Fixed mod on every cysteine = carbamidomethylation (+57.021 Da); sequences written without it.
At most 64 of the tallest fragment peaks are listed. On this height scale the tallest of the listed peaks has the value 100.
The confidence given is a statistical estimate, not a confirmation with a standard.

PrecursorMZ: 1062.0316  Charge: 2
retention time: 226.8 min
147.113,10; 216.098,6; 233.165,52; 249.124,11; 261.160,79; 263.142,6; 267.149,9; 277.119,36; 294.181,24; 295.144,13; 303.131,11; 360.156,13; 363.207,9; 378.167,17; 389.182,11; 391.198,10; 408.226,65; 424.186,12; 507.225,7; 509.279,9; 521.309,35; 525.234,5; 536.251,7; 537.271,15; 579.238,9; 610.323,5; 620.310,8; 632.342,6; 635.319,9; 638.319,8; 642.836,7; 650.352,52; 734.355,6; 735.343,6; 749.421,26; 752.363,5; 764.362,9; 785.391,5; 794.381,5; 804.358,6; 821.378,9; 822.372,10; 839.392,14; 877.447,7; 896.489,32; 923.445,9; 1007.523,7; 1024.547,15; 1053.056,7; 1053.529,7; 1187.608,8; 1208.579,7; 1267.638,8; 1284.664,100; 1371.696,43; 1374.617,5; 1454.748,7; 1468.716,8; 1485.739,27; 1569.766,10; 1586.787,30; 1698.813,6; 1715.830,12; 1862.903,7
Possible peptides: {"LFFETNSPYQFVELNFK": "99%"}
Modifications: none; Elemental formula: C103H143N21O28; Monoisotopic mass: 2122.0411 Da; Error: +3.5 ppm; Bond coverage: 15 of 16; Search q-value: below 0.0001; Stretches of unproven order: L1-F2
Annotation:
147.113 y1
216.098 internal TN
233.165 a2
249.124 internal FE-CO
261.160 b2
267.149 internal FF-CO
277.119 internal FE
294.181 y2
295.144 internal FF
303.131 internal TNS
360.156 internal FET-H2O
378.167 internal FET
389.182 internal PYQ
391.198 y3-NH3
408.226 b3
424.186 internal FFE
509.279 a4
521.309 y4
525.234 internal FFET
536.251 internal PYQF
537.271 b4
610.323 a5
620.310 b5-H2O
632.342 y5-H2O
635.319 internal PYQFV
638.319 b5
642.836 y10^2
650.352 y5
734.355 b6-H2O
735.343 b6-NH3
749.421 y6
752.363 b6
764.362 internal PYQFVE
785.391 y13-NH3^2
821.378 b7-H2O
822.372 b7-NH3
839.392 b7
896.489 y7
923.445 y15-NH3^2
1007.523 y8-NH3
1024.547 y8
1187.608 y9
1267.638 y10-NH3
1284.664 y10
1371.696 y11
1468.716 y12-NH3
1485.739 y12
1569.766 y13-NH3
1586.787 y13
1698.813 b14-NH3
1715.830 b14
1862.903 y15

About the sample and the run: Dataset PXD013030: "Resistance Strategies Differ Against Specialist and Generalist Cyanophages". Sample details: organism: Synechococcus; treatment: cyanophage infection. The proteins had been digested by trypsin. Note that the data were acquired on Q Exactive with HCD fragmentation.